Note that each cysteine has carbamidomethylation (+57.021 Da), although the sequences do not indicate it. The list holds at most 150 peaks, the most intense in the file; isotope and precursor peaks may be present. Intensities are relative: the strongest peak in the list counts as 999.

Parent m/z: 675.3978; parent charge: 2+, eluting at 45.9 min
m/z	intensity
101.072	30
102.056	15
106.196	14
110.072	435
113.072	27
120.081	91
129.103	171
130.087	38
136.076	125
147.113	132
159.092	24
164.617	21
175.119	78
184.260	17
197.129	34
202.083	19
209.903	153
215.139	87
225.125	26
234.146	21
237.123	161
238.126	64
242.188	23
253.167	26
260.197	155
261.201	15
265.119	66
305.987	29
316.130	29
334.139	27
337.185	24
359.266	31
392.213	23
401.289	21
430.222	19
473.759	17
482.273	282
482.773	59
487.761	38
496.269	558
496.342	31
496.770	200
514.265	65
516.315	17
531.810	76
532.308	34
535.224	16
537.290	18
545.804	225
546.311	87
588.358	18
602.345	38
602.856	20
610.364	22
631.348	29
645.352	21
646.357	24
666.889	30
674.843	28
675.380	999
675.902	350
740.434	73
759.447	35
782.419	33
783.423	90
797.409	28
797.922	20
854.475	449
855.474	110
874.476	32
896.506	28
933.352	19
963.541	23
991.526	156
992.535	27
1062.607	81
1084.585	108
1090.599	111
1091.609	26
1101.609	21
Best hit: IREDLINHVIK
Confidence: 0.98
Could also be: none in contention
Error: -1.2 ppm | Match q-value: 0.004 | Protein: S-adenosylmethionine synthase (metK, Q18CL7) | Stretches of unproven order: I1-D4
Peaks accounted for: 102.06 [imm. E], 110.07 [imm. H], 129.10 [y1-H2O+], 130.09 [y1-NH3+], 147.11 [y1+], 242.19 [y2-H2O+], 253.17 [b2-NH3+], 260.20 [y2+], 261.20 [y2+ isotope], 359.27 [y3+], 487.76 [b8-NH3++], 496.27 [b8++], 496.77 [b8++ isotope], 514.27 [b4+], 537.29 [b9-NH3++], 545.80 [b9++], 602.35 [b10++], 610.36 [y5+], 666.89 [prec-NH3++], 740.43 [b6+], 854.48 [b7+], 855.47 [b7+ isotope], 963.54 [a8+], 991.53 [b8+], 992.54 [b8+ isotope], 1062.61 [a9+], 1090.60 [b9+], 1091.61 [b9+ isotope]

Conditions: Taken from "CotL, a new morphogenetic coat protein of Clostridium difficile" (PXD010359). Species: Clostridioides difficile 630. Sample details: strain: 630; material: spores; extract: total spore proteins, urea 8 M. The digestion used trypsin. The measurements used Q Exactive HF as the mass spectrometer and HCD for fragmentation.